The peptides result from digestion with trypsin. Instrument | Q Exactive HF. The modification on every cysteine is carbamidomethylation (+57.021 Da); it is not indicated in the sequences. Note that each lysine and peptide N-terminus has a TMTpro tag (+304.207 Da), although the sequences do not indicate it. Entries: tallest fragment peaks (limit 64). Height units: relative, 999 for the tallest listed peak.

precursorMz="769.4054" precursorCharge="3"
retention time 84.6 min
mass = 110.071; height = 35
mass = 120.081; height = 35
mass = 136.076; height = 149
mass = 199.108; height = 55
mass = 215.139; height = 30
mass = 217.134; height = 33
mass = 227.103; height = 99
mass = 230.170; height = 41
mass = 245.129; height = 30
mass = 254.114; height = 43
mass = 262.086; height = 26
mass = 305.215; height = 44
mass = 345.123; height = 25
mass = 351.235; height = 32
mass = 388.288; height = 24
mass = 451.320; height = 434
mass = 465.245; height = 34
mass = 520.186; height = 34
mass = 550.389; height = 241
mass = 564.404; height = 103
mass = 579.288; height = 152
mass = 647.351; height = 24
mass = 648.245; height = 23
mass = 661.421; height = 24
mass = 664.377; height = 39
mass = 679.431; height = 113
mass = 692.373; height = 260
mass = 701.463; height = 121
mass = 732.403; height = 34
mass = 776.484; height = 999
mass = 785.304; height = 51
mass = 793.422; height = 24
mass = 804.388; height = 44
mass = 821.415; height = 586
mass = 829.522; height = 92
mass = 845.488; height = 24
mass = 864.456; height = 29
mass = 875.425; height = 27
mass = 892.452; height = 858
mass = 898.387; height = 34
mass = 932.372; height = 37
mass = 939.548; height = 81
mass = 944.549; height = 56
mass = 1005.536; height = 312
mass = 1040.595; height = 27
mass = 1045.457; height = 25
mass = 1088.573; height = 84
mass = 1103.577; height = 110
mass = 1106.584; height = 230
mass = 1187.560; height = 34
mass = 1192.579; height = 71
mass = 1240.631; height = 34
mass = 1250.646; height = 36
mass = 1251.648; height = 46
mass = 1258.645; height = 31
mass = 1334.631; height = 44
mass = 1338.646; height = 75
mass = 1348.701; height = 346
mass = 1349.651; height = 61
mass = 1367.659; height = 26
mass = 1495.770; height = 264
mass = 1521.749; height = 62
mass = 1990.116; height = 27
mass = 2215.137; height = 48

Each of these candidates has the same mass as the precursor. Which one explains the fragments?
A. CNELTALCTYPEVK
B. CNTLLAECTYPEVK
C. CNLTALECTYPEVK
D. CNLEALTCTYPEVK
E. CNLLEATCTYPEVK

D
Ion matches (b and y): 12 for A, 12 for B, 13 for C, 15 for D and 13 for E.

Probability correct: 0.99
Marked peaks:
- 451.32: y(1) +K
- 550.39: y(2) +V
- 679.43: y(3) +E
- 776.48: y(4) +P
- 939.55: y(5) +Y
- 1040.60: y(6) +T
- 864.46: y(12)++
- 465.25: b(1) +C
- 579.29: b(2) +N
- 692.37: b(3) +L
- 821.42: b(4) +E
- 892.45: b(5) +A
- 1005.54: b(6) +L
- 1106.58: b(7) +T
- 1367.66: b(9) +CT
- 661.42: y(3)-H2O
- 804.39: b(4)-NH3
- 875.43: b(5)-NH3
- 1088.57: b(7)-H2O
- 1349.65: b(9)-H2O
- 664.38: a(3)
- 793.42: a(4)
- 199.11: int. PE-CO
- 215.14: int. LT
- 227.10: int. PE
- 262.09: int. TC
- 136.08: imm(Y)
- 305.22: tag ion